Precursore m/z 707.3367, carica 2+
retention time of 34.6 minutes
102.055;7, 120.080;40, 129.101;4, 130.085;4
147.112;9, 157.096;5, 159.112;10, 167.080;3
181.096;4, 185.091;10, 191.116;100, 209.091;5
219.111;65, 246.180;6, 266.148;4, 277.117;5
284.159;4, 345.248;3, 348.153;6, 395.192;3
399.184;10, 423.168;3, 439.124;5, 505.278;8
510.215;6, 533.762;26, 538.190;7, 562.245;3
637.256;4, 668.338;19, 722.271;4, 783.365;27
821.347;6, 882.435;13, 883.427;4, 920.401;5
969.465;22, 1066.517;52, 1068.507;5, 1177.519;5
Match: AFEPSVDYC[Carbamidomethyl]VVK
Confidence in the match: 0.99
PTMs: carbamidomethylation on C9
Formula: C64H96N14O20S
Theoretical neutral mass: 1412.6646 Da
Bonds covered: 10 of 11
Protein: Multifunctional protein CAD (CAD, P27708)
Taxon: Homo sapiens
Precursor neutral mass: 1412.659 Da
Termini: one end was not made by the enzyme
Ion assignments: 147.112: y1+ | 246.180: y2+ | 345.248: y3+ | 505.278: y4+ | 668.338: y5+ | 783.365: y6+ | 882.435: y7+ | 969.465: y8+ | 1066.517: y9+ | 533.762: y9++ | 219.111: b2+ | 348.153: b3+ | 129.101: y1-H2O+ | 130.085: y1-NH3+ | 191.116: a2+ | 157.096: int PS-CO | 167.080: int PS-H2O | 185.091: int PS | 266.148: int PSV-H2O | 277.117: int FE | 284.159: int PSV | 399.184: int PSVD | 423.168: int YC[Carbamidomethyl]V | 439.124: int DYC[Carbamidomethyl] | 538.190: int VDYC[Carbamidomethyl] | 562.245: int PSVDY | 102.055: imm E | 120.080: imm F

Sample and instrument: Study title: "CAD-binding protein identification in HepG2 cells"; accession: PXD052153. The sample was prepared from Homo sapiens. Experimental condition: strain: HepG2; material: cell lysate; genotype: stable expression of FLAG-tagged CAD; treatment: pull-down with bait FLAG-CAD; extract: anti-FLAG M2 affinity purification, on-bead tryptic digest. Protein cleavage by trypsin. Tandem mass spectra were obtained on Q Exactive by means of HCD fragmentation.